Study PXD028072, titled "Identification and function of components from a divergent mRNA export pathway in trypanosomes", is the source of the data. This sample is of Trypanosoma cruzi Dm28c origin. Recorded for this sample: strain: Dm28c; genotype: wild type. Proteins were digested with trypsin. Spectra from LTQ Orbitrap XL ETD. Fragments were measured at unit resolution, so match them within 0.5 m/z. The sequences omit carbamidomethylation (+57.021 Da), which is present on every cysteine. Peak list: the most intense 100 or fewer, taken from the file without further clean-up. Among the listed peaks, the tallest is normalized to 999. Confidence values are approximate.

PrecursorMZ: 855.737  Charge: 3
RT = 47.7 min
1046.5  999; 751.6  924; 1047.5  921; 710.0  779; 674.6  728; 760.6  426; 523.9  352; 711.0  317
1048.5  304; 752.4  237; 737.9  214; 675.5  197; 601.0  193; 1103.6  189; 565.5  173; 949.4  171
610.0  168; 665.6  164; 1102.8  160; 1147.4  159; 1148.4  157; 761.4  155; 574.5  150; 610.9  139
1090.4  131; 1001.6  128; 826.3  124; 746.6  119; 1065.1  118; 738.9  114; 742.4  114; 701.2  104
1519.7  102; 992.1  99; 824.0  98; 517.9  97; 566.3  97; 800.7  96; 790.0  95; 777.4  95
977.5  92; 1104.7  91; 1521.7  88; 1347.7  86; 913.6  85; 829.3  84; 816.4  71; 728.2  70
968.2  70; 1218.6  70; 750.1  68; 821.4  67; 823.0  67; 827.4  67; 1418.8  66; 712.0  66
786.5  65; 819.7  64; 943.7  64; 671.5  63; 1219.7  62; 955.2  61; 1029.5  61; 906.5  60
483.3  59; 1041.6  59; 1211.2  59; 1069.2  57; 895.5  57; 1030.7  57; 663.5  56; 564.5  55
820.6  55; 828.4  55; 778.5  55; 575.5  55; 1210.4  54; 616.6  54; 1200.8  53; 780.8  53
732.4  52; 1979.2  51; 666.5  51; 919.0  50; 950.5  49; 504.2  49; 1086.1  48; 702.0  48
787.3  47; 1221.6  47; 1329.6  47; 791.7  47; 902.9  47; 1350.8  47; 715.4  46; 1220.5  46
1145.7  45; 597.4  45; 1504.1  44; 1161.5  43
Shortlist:
1) [+26.0157]-SIEM[+15.9949]HHEQLAEATPGDNVGFNVK, leaning, 70%
2) something else, doubtful, 30%
Fragment matches:
- b8 2+, 517.9
- y10 2+, 523.9
- y11 2+ or b9 2+, 574.5
- y12 2+ or b10 2+, 610.0
- y6, 663.5
- y13 2+ or b11 2+, 674.6
- y14 2+ or b12 2+, 710.0
- b13-H2O 2+, 751.6
- b13 2+, 760.6
- y7 or b6, 777.4
- b7, 906.5
- y9, 949.4
- y9 13C, 950.5
- b18 2+, 1001.6
- y10-NH3, 1029.5
- y10, 1046.5
- b20 2+, 1103.6
- b9 or y11, 1147.4
- y13 or b11, 1347.7
- b13, 1519.7